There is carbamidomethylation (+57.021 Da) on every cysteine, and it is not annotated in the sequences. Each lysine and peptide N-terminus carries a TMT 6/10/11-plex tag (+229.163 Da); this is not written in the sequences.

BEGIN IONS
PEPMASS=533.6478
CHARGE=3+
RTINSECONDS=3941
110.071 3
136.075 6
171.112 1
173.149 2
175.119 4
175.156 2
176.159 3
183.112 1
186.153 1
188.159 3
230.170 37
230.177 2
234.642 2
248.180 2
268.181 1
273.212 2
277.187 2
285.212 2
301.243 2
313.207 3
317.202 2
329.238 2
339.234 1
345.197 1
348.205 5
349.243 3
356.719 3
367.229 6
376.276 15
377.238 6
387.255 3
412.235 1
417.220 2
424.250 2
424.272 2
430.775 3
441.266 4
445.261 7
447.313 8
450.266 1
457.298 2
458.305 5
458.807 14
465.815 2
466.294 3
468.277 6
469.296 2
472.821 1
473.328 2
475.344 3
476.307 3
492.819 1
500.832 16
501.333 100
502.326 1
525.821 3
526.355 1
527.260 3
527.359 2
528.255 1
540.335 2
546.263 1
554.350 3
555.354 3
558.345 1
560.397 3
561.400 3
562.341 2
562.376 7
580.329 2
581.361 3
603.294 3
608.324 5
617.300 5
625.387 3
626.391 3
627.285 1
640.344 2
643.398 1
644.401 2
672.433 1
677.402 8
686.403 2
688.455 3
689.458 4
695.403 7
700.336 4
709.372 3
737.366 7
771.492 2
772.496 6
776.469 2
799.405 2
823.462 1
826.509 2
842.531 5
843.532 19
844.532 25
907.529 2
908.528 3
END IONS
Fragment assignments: y_1 = 376.276; y_2 = 475.344; y_3 = 562.376; y_4 = 677.402; y_5 = 776.469; b_1 = 367.229; b_2 = 468.277; b_2++ = 234.642; b_3 = 581.361; b_4 = 695.403; b_4++ = 348.205; b_5 = 823.462; b_5++ = 412.235; b_2-H2O = 450.266; a_1 = 339.234; imm(H) = 110.071; cleaved tag = 230.170
Possible peptides:
1) HTLNQVDSVK, good, 90%
Modified residues: only the fixed ones
Observed mass: 1597.922 Da
Looks chimeric with: SQYEVM[Oxidation]AEQNR, charge 3, m/z 533.93; its peaks: y_1 = 175.119; y_3 = 417.220; b_2 = 445.261; y_4 = 546.263; b_3 = 608.324; y_5 = 617.300; b_4 = 737.366

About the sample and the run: Sample from Sus scrofa domesticus. Sample details: material: lung tissue; tmt mix: control and hydrogen sulfide inhalation lung samples; fraction: fraction 4. Proteins were digested with trypsin. The peptide ions were fragmented by HCD; the mass spectrometer was Orbitrap Fusion Lumos.